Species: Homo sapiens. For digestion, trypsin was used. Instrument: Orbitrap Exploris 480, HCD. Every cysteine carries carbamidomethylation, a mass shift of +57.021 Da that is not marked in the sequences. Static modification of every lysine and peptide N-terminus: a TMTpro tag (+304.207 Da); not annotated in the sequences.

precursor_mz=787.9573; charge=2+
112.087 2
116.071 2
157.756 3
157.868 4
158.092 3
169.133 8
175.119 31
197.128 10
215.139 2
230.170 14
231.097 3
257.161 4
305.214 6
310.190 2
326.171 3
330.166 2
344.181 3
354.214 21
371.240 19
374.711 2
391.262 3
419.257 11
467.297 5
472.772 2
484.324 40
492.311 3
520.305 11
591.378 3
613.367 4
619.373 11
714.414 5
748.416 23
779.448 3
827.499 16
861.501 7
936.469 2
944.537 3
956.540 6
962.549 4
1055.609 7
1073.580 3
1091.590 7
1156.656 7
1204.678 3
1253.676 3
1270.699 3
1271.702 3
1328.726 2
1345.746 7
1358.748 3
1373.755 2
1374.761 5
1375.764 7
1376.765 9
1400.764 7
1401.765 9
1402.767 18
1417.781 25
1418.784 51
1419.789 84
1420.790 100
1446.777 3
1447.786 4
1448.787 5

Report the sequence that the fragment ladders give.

With m/z 787.9573 and charge 2+, the precursor has a neutral mass of 1573.900 Da.

y series, C-terminal residue first, counted from water plus a proton (19.018):
y1 175.119: +156.101 = R
y3 371.240: +196.121 = a gap consistent with P + V
y4 484.324: +113.084 = L/I
y5 613.367: +129.043 = E
y6 714.414: +101.047 = T
y7 827.499: +113.085 = L/I
y8 956.540: +129.041 = E
y9 1055.609: +99.069 = V
y10 1156.656: +101.047 = T
Delta (MH+ - last y): 418.25 = N with the terminal +304.21

From the N-terminus, the b series, with one proton (1.007) as its origin:
b1 419.257: +418.250 = N with the terminal +304.21
b2 520.305: +101.048 = T
b3 619.373: +99.068 = V
b4 748.416: +129.043 = E
b5 861.501: +113.085 = L/I
b6 962.549: +101.048 = T
b7 1091.590: +129.041 = E
b8 1204.678: +113.088 = L/I
Delta (MH+ - H2O - last b): 352.22 = an unread stretch

So far the sequence reads NTVELTEL[196.121]R, with masses in place of the unread parts. L stands for leucine or isoleucine, which have the same mass.

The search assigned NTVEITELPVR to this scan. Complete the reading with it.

196.121 Da is PV, whose residues add up to 196.121.
Peptide mass: 1573.900 Da (calculated).

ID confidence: 0.99
Matched peaks:
imm(R-NH3)	112.087
y(1)-NH3	158.092
y(1)	175.119
y(2)-NH3	257.161
intact tag	305.214
int EIT-H2O	326.171
int TVE	330.166
int EIT	344.181
y(3)-NH3	354.214
y(3)	371.240
a(1)	391.262
b(1)	419.257
y(4)-NH3	467.297
y(4)	484.324
a(2)	492.311
b(2)	520.305
a(3)	591.378
y(5)	613.367
b(3)	619.373
y(6)	714.414
b(4)	748.416
prec-NH3++	779.448
y(7)	827.499
b(5)	861.501
b(6)-H2O	944.537
y(8)	956.540
b(6)	962.549
y(9)	1055.609
b(7)-H2O	1073.580
b(7)	1091.590
y(10)	1156.656
b(8)	1204.678